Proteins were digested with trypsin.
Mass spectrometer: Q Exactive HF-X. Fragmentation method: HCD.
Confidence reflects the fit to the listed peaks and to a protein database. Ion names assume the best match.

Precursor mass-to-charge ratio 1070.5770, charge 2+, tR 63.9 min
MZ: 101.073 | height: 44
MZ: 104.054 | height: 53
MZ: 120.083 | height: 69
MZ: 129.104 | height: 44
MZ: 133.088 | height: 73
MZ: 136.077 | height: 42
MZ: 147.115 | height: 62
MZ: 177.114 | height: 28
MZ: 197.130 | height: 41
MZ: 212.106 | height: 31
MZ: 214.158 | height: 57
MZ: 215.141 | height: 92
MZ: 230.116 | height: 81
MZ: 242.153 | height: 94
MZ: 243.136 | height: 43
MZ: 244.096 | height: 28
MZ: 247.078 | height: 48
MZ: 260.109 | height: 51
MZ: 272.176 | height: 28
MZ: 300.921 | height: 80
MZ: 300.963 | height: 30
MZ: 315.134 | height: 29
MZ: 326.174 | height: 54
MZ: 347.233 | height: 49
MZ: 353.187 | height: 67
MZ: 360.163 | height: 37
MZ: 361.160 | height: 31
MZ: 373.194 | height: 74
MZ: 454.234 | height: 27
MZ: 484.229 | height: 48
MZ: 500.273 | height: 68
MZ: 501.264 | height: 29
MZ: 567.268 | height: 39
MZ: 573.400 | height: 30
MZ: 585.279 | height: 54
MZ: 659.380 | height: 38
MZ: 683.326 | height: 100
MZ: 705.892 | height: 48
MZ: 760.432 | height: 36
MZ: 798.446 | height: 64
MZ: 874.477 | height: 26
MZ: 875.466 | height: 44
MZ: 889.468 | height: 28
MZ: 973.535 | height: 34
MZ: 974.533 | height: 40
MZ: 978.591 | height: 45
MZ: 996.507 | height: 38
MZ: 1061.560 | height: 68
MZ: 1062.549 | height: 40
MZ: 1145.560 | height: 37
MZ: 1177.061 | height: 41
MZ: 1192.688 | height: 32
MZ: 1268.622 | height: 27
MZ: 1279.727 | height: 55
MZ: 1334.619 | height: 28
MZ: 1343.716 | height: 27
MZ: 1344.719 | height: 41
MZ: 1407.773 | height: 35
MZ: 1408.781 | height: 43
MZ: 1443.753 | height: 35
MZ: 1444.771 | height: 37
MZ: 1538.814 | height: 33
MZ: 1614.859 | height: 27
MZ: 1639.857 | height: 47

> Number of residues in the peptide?
A total of 18 residues.

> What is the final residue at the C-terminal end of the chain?
Lysine, symbol K.

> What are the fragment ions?
147.115: y1+ +K
347.233: y3+ +TV
573.400: y5+ +LL
978.591: y8+ +YLE
1192.688: y10+ +DV
1279.727: y11+ +S
1407.773: y12+ +Q
1538.814: y13+ +M
1639.857: y14+ +T
242.153: b2+ +QL
373.194: b3+ +M
129.104: y1-H2O+
875.466: y15-H2O++
484.229: b4-NH3+
585.279: b5-NH3+
101.073: a1+
214.158: a2+
1061.560: parent-H2O++
104.054: immonium M
136.077: immonium Y
1408.781: y12+ 13C

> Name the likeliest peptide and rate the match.
QLMQTMQSDVYLELLTVK
ID confidence: strong

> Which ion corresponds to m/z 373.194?
m/z 373.194 corresponds to b3+, i.e. the first 3 residues (QLM), charge 1+.

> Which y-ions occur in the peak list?
y1, y3, y5, y8, y10, y11, y12, y13 and y14.

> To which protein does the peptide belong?
DNA-directed DNA polymerase (dnaX, A0AB35G0U9, Leuconostoc gelidum), residues 323 to 340 (other genes whose proteins hold it: 2).